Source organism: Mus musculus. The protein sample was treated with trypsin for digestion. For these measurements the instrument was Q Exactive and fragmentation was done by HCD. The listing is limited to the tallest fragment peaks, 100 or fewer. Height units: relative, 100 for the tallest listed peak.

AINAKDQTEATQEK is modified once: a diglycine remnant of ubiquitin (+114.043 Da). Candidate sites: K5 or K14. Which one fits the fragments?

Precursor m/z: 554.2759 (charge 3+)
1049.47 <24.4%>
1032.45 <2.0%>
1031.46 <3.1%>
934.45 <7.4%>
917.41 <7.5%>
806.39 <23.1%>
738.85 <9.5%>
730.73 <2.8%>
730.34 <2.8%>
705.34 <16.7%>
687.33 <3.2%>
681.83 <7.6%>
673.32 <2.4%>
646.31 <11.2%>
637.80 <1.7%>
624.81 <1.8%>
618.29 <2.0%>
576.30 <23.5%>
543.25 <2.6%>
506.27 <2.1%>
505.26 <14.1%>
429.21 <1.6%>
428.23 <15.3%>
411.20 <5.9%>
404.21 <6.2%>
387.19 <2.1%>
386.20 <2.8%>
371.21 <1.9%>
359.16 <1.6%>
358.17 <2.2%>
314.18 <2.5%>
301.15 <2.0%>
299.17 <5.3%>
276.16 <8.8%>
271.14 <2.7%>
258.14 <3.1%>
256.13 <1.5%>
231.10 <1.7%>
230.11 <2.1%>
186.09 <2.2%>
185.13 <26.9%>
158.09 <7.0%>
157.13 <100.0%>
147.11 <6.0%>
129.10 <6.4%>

site: K5 | peptide: AINAK(+114.04)DQTEATQEK. The ion evidence from y5+ at 576.30, y7+ at 806.39 and y9+ at 1049.47 matches a modified K5 and not a modification on K14.

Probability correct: 99%
Peak annotations: 147.11 [y1+ +K] | 276.16 [y2+ +E] | 404.21 [y3+ +Q] | 505.26 [y4+ +T] | 576.30 [y5+ +A] | 705.34 [y6+ +E] | 806.39 [y7+ +T] | 934.45 [y8+ +Q] | 1049.47 [y9+ +D] | 646.31 [y10++ +K(+114.04)] | 681.83 [y11++ +A] | 738.85 [y12++ +N] | 185.13 [b2+ +AI] | 299.17 [b3+ +N] | 129.10 [y1-H2O+] | 258.14 [y2-H2O+] | 386.20 [y3-H2O+] | 387.19 [y3-NH3+] | 687.33 [y6-H2O+] | 917.41 [y8-NH3+] | 1031.46 [y9-H2O+] | 1032.45 [y9-NH3+] | 637.80 [y10-NH3++] | 673.32 [y11-NH3++] | 730.34 [y12-NH3++] | 157.13 [a2+] | 158.09 [internal NA-CO] | 186.09 [internal NA] | 230.11 [internal QT] | 231.10 [internal TE] | 301.15 [internal ATQ] | 314.18 [internal AK(+114.04)] | 358.17 [internal K(+114.04)D] | 359.16 [internal QTE] | 428.23 [internal NAK(+114.04)] | 429.21 [internal AK(+114.04)D] | 543.25 [internal NAK(+114.04)D]